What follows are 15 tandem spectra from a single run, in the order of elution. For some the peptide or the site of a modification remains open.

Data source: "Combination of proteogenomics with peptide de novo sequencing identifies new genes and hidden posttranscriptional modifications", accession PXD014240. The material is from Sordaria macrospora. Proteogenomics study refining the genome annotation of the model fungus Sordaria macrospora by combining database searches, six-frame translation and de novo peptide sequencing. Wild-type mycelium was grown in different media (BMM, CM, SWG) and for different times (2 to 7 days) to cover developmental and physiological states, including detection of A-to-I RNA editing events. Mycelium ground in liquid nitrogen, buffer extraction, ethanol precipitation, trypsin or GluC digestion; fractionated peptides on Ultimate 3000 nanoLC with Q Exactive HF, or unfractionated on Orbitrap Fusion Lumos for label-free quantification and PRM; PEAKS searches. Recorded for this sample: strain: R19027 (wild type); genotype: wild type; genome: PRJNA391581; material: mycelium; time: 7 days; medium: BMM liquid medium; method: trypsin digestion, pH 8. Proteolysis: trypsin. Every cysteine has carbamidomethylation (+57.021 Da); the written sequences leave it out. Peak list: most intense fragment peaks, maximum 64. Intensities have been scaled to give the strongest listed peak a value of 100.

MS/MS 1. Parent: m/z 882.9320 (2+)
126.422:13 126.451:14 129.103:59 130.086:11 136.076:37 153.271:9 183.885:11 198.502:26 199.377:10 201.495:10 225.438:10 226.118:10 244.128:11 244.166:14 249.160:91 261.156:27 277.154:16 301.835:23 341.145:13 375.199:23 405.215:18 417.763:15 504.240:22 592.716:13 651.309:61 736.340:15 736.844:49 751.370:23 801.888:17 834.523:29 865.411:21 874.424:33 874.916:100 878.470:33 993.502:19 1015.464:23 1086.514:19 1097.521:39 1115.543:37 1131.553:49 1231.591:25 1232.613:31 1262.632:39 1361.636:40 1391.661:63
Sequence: none found

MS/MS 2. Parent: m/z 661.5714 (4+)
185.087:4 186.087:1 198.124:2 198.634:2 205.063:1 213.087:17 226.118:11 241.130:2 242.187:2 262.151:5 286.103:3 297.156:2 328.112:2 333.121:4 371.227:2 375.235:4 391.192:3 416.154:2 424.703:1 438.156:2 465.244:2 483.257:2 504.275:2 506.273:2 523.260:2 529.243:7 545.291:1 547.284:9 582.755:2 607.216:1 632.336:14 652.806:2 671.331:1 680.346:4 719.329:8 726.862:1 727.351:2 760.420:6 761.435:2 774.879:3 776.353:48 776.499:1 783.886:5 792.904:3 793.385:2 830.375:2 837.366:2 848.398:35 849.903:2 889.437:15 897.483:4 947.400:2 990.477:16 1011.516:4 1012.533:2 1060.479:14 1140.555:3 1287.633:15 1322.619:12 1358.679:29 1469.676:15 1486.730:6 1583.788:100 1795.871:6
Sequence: none found

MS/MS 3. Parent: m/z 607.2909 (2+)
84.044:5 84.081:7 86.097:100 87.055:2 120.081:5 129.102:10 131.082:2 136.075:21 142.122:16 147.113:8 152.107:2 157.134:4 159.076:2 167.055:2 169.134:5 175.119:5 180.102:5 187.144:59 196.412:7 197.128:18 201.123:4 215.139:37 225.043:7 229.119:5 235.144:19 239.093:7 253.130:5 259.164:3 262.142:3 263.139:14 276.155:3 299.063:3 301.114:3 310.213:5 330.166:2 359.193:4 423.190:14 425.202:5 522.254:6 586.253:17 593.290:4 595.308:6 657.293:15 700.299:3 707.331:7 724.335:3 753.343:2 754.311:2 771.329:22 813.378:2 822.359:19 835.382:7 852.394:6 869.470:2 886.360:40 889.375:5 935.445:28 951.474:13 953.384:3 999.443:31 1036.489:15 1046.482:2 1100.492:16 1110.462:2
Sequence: none found

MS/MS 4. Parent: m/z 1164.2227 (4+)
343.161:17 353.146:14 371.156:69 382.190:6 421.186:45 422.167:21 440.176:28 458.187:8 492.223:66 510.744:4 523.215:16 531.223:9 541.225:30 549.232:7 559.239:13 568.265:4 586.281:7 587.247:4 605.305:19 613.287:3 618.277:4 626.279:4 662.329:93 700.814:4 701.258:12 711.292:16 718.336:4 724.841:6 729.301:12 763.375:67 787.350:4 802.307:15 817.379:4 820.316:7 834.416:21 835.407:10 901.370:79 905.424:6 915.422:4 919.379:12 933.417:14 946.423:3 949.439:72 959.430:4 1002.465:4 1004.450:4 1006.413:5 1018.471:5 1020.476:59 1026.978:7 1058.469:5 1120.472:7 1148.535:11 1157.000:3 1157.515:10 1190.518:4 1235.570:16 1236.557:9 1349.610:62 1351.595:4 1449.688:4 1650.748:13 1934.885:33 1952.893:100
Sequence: unassigned

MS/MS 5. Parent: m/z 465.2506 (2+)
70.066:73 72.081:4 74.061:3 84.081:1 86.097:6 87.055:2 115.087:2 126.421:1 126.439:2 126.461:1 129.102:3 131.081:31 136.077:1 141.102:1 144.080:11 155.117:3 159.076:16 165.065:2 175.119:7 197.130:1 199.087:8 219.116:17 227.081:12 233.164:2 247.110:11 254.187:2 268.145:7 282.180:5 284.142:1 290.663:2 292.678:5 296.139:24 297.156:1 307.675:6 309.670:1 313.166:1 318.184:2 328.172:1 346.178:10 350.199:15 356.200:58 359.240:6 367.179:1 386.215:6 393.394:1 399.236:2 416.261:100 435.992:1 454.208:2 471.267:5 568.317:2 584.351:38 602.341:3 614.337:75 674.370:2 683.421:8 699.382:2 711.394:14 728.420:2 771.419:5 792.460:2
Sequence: no reliable match

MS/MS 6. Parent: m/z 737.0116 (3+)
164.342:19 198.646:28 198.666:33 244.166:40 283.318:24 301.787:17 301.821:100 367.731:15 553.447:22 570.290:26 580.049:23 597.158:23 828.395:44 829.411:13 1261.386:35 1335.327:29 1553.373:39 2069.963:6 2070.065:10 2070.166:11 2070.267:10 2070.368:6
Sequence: unassigned

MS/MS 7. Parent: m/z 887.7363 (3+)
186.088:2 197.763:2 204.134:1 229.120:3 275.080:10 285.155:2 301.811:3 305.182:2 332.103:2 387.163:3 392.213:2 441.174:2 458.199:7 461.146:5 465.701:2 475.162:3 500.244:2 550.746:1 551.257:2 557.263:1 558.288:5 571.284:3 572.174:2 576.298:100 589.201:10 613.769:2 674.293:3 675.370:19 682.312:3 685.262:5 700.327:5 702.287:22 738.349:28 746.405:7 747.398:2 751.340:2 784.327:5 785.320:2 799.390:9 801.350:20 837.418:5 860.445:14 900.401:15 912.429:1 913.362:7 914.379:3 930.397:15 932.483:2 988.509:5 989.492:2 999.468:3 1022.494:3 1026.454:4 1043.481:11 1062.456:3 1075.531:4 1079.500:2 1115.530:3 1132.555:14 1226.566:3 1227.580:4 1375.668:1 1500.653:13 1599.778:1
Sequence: no confident match

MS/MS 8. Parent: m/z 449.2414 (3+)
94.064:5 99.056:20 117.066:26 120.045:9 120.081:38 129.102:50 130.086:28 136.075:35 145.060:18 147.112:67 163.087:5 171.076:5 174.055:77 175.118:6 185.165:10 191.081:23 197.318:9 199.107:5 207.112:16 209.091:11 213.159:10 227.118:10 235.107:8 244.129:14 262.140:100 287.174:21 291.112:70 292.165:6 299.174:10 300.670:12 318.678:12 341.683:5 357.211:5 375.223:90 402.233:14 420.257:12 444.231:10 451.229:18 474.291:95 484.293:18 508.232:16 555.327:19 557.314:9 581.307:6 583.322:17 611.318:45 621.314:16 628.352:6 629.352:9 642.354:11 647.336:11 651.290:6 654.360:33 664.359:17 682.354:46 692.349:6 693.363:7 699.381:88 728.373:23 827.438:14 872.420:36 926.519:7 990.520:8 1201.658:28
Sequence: no reliable match

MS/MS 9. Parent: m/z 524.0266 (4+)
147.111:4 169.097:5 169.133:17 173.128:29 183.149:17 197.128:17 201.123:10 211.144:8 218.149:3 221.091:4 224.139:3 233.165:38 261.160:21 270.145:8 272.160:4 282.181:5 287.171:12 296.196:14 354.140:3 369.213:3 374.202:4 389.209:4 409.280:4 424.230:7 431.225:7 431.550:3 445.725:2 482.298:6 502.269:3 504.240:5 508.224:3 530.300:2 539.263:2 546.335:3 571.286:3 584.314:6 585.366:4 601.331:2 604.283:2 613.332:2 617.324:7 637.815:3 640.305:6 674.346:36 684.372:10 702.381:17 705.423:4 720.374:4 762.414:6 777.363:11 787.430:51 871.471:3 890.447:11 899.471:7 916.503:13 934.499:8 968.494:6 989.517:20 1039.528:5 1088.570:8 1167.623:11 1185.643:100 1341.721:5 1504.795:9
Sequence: no reliable match

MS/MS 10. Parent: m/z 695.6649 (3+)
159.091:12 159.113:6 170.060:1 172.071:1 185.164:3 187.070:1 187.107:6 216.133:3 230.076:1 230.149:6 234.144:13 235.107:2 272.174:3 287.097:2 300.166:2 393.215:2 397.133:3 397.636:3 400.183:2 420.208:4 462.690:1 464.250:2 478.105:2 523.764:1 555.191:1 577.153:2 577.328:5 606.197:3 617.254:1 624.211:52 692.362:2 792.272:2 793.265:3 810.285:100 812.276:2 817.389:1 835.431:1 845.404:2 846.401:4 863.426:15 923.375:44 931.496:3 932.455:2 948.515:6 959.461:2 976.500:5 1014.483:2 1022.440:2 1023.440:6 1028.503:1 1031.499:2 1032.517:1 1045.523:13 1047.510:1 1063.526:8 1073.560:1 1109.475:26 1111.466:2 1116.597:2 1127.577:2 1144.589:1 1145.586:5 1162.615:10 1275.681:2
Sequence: no peptide assigned

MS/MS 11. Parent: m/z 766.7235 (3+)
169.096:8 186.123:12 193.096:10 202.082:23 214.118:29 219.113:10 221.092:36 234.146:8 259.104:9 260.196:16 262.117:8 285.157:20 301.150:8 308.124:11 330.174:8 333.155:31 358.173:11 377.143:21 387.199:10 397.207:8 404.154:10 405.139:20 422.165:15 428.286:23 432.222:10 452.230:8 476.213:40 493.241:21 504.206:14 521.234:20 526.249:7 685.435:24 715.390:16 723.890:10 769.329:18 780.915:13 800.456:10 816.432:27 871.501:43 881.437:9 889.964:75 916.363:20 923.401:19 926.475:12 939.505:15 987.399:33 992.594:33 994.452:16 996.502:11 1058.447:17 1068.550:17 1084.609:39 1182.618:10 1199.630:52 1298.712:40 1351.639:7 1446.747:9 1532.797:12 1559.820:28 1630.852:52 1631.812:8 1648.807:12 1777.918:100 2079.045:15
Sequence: unassigned
Part of the spectrum fits: VNAFLTDMSNFAAM(+15.99)NEEYSK/3 at m/z 766.67, with 214.118: b2, 234.146: y2, 285.157: b3, 397.207: y3, 432.222: b4, 526.249: y4, 1058.447: y9

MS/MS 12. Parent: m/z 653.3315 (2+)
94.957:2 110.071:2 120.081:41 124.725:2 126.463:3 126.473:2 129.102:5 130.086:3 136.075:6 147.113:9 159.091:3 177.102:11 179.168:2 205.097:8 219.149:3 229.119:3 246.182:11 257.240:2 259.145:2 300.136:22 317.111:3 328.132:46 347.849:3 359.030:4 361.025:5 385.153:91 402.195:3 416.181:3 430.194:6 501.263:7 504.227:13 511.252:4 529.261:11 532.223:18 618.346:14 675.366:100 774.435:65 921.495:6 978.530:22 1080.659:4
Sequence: no peptide assigned

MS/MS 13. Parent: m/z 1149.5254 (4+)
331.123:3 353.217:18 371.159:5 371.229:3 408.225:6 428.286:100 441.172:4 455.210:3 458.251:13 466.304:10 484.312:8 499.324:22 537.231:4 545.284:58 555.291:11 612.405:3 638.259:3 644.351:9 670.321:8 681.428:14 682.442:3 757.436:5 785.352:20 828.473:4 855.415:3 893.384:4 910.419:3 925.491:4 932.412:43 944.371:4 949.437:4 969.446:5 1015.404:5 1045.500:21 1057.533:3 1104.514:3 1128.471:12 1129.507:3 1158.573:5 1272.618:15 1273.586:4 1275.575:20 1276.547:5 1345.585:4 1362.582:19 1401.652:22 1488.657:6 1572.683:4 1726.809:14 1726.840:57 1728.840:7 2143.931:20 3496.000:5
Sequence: unassigned

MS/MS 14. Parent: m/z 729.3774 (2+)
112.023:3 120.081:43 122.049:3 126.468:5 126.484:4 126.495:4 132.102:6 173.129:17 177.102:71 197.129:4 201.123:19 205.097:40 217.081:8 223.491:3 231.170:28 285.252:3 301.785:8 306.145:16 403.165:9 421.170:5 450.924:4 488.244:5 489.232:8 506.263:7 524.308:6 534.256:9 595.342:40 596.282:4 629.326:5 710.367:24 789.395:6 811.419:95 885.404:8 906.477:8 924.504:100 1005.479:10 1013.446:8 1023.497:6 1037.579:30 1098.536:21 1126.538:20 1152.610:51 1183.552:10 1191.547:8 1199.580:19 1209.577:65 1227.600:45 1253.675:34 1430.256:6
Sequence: unknown

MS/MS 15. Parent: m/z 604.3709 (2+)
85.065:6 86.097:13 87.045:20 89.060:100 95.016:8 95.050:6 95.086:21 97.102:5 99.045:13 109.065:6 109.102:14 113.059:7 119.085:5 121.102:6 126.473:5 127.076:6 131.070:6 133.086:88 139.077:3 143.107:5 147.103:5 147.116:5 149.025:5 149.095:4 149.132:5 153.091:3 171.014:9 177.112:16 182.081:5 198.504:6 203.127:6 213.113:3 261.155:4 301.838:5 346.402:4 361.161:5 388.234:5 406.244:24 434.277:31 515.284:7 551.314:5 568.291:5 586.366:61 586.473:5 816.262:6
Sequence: no confident match